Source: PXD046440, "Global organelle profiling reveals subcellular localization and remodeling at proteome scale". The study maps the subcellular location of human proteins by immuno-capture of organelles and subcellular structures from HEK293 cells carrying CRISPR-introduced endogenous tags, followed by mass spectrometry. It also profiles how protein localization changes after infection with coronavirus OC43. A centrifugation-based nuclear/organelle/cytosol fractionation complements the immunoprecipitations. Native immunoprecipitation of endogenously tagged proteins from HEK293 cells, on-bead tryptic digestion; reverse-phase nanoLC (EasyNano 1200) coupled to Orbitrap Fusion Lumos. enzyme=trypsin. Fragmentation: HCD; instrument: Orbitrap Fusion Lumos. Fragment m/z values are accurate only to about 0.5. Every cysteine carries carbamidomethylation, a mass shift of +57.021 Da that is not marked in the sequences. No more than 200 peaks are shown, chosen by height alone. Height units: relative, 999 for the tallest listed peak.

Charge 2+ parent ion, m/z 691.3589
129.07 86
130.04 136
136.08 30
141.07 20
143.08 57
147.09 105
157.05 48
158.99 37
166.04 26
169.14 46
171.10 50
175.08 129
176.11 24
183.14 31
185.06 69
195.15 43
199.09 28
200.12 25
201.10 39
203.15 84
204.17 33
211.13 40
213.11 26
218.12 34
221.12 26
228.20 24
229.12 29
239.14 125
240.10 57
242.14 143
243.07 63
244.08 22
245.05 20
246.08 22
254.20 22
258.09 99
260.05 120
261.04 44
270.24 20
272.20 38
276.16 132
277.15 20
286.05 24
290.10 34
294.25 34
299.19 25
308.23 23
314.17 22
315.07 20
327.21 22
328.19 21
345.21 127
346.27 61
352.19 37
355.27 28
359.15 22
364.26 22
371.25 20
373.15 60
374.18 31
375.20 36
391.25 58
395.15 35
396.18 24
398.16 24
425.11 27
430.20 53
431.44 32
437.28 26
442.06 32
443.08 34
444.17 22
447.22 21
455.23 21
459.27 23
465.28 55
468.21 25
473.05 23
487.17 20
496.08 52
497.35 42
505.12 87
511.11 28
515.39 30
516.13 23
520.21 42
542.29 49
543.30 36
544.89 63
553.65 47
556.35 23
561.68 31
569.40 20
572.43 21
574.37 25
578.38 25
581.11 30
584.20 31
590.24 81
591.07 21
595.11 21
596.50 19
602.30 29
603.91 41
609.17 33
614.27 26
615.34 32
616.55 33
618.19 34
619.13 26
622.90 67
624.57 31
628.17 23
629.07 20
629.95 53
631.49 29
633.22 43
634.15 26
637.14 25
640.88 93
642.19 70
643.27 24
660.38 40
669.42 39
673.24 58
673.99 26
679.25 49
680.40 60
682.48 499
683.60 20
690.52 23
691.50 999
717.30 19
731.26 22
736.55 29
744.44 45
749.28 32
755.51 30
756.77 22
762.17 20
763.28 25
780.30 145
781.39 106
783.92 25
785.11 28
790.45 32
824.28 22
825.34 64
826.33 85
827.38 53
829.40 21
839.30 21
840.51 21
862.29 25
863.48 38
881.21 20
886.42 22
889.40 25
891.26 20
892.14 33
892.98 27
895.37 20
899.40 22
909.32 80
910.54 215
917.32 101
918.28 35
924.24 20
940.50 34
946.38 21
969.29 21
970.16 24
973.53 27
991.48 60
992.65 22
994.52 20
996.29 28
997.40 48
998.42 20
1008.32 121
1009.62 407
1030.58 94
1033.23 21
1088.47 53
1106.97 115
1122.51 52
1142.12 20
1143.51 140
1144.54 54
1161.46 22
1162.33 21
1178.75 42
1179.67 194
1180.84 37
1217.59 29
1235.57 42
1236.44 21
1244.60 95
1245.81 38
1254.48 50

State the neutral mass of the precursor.
By the relation M = (m/z − 1.00728) × 2, M is 1380.703 Da.

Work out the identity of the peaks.
147.09 → y1
276.16 → y2
391.25 → y3
520.21 → y4
633.22 → y5
780.30 → y6
917.32 → y7
1030.58 → y8
1143.51 → y9
1244.60 → y10
622.90 → y10²⁺
239.14 → b2
352.19 → b3
465.28 → b4
602.30 → b5
991.48 → b8
1235.57 → b10
129.07 → y1-H2O
130.04 → y1-NH3
258.09 → y2-H2O
373.15 → y3-H2O
221.12 → b2-H2O
447.22 → b4-H2O
973.53 → b8-H2O
1088.47 → b9-H2O
1217.59 → b10-H2O
211.13 → a2
437.28 → a4
682.48 → precursor-H2O²⁺
918.28 → y7 13C
992.65 → b8 13C
1144.54 → y9 13C
1236.44 → b10 13C

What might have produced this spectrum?
HTLLHFLEDEK - firm

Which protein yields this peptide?
Translocation protein SEC63 homolog (SEC63, Q9UGP8, Homo sapiens), residues 421 to 431.

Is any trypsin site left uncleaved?
Missed cleavages: none.

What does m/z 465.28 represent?
The peak at m/z 465.28 is assigned to b4, which represents the first 4 residues (HTLL), charge 1+.

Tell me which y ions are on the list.
y1, y2, y3, y4, y5, y6, y7, y8, y9 and y10.